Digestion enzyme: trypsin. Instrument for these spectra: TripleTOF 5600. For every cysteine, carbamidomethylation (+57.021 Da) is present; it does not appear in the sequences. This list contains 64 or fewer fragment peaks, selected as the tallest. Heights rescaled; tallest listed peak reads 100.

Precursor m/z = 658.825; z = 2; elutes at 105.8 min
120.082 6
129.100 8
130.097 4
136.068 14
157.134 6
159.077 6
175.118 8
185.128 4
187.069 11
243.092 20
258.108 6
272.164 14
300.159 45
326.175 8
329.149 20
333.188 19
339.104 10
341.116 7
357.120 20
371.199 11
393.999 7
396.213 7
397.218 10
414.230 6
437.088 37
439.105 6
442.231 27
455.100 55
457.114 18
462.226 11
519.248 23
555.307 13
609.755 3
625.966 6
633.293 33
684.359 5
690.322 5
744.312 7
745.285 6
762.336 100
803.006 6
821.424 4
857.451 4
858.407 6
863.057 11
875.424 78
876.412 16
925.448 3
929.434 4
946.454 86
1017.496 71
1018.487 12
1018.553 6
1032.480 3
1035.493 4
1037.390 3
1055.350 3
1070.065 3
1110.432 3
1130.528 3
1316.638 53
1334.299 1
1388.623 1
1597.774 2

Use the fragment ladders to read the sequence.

The precursor appears at m/z 658.825 with charge 2+; its neutral mass is 1315.635 Da.

Start at 19.018 (water plus a proton) and follow the y series from the C-terminus:
y1 175.118: +156.100 = R
y3 333.188: +158.070 = tentatively A + S, or G + T, order unknown
y4 462.226: +129.038 = E
y5 519.248: +57.022 = G
y6 633.293: +114.045 = N
y7 762.336: +129.043 = E
y8 875.424: +113.088 = L/I
y9 946.454: +71.030 = A
y10 1017.496: +71.042 = A
The whole peptide (MH+) lies 299.15 above the last y ion, matching tentatively L/I + W, order unknown

Beginning at a proton (1.007), read the b ions from the N-terminus:
b 187.069: +186.062 = tentatively W, or A + D, or E + G, order unknown
b 300.159: +113.090 = L/I
b 371.199: +71.040 = A
b 442.231: +71.032 = A
b 555.307: +113.076 = L/I
b 684.359: +129.052 = E

Putting the steps together: {186.062}LAALENGE{158.070}R. This is not a full sequence. Mass does not tell L from I, so L stands for either.

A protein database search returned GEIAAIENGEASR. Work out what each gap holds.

186.062: GE, 186.064 by calculation
158.070: AS, 158.069 by calculation
The peptide's calculated mass is 1315.637 Da.

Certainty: 0.99
Assignments: y(1) at 175.12 | y(3) at 333.19 | y(4) at 462.23 | y(5) at 519.25 | y(6) at 633.29 | y(7) at 762.34 | y(8) at 875.42 | y(9) at 946.45 | y(10) at 1017.50 | b(2) at 187.07 | b(3) at 300.16 | b(4) at 371.20 | b(5) at 442.23 | b(6) at 555.31 | b(7) at 684.36 | y(8)-17 at 858.41 | y(9)-17 at 929.43 | a(2) at 159.08 | a(3) at 272.16 | precursor at 1316.64 | int IA-28 at 157.13 | int IA at 185.13 | int GEA at 258.11